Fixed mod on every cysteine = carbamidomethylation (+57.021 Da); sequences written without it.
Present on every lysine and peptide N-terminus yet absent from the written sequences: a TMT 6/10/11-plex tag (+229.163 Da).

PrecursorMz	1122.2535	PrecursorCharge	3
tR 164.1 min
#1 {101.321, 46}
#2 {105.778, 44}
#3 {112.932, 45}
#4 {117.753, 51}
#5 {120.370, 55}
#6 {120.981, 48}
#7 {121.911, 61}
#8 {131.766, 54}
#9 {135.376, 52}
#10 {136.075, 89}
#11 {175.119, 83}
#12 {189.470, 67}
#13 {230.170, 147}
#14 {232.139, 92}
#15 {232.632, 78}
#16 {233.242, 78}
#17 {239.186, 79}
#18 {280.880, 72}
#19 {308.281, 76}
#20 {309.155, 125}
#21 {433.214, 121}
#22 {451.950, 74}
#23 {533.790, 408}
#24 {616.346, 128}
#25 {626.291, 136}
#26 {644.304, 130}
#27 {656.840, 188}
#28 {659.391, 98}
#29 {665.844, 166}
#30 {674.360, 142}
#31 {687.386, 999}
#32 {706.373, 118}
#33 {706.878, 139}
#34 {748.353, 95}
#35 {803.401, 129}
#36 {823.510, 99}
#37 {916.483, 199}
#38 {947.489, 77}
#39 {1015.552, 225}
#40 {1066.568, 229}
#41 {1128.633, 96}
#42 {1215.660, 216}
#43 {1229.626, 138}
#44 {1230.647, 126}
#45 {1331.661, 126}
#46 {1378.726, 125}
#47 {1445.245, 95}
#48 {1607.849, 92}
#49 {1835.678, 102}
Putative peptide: VGETAPPNAYTVTDLVEYSIVIEQLSNGR
ID confidence: very high, 99%
Other candidates: none
Molecular formula: C146[13C]4H239N36[15N]O50 | Precursor mass error: -0.4 ppm | Protein match: Dolichyl-diphosphooligosaccharide--protein glycosyltransferase 48 kDa subunit (DDOST, A0ABI7ZZI5) | Organism: Felis catus | Residues the ladder does not order: V1-T4, P6-A9, T11-E17, Q24-L25, S26-N27
What each peak is: 175.119 [y1], 232.139 [y2], 433.214 [y4], 674.360 [y6], 803.401 [y7], 916.483 [y8], 1015.552 [y9], 1128.633 [y10], 1215.660 [y11], 1378.726 [y12], 616.346 [b4], 687.386 [b5], 1066.568 [b9], 1229.626 [b10], 659.391 [a5], 309.155 [int PPN], 644.304 [int PPNAYT], 136.075 [imm Y], 230.170 [intact tag]

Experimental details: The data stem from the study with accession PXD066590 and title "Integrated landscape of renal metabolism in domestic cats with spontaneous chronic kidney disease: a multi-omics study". The biological source of the sample is Felis catus. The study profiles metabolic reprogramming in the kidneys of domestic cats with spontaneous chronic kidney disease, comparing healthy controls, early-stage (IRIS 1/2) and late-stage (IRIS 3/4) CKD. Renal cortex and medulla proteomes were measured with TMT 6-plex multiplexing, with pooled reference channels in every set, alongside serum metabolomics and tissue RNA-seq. Conditions of this sample: material: kidney cortex. The peptides result from digestion with trypsin. Source instrument: Orbitrap Fusion Lumos.